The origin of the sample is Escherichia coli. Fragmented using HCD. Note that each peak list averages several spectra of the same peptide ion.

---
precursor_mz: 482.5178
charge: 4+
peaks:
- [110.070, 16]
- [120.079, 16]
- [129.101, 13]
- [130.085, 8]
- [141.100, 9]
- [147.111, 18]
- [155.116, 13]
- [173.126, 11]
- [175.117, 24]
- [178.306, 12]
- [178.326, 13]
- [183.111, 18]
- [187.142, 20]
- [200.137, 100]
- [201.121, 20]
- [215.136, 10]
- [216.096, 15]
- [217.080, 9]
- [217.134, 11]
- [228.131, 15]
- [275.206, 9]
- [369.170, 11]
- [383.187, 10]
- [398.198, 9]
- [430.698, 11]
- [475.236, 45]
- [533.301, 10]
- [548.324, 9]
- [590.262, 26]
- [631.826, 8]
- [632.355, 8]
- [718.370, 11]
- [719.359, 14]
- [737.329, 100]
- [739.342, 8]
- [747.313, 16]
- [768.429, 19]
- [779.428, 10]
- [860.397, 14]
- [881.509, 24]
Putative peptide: LSSQISSETLLNEHLKK
Confidence: 90%
Runners-up: none found
Chemical formula: C83H143N23O29
Calculated monoisotopic mass: 1926.0422 Da
Explained intensity: 23%
Cleavages seen: 6 of 16
Ion assignments:
* 147.111 = y1
* 275.206 = y2
* 768.429 = y6
* 881.509 = y7
* 548.324 = y9 2+
* 201.121 = b2
* 129.101 = y1-H2O
* 130.085 = y1-NH3
* 183.111 = b2-H2O
* 398.198 = b4-H2O
* 173.126 = a2
* 110.070 = H immonium